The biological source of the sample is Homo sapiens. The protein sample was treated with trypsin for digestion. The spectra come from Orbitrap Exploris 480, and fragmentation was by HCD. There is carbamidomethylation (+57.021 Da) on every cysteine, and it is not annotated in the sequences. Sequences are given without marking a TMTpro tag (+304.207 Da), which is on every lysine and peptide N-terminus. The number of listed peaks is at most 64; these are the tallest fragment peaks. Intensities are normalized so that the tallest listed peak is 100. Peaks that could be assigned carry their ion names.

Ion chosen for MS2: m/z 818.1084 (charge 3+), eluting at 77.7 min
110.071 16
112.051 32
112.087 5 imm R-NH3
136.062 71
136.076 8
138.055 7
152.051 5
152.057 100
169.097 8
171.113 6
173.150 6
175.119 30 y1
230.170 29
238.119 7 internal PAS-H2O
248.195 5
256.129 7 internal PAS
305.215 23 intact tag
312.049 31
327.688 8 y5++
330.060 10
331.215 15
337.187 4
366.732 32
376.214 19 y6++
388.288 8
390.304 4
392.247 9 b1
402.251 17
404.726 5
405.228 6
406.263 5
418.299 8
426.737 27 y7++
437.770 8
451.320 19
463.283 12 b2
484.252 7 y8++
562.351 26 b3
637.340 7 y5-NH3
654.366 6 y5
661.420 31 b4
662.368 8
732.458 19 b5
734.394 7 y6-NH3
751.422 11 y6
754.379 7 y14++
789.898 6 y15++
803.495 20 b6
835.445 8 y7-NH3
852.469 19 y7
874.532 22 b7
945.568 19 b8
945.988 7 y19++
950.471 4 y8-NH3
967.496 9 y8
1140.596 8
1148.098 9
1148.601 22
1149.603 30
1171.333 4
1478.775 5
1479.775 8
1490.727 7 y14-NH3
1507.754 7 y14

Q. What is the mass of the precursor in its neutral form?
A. 2451.303 Da, the result of (m/z minus 1.00728) times 3.

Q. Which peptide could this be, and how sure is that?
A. {"SAVVAAAAPASVADDTPPPERR": "very strong"}

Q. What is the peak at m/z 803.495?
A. The peak at m/z 803.495 is assigned to b6, which represents the first 6 residues (SAVVAA), charge 1+.

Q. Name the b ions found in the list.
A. b1, b2, b3, b4, b5, b6, b7 and b8.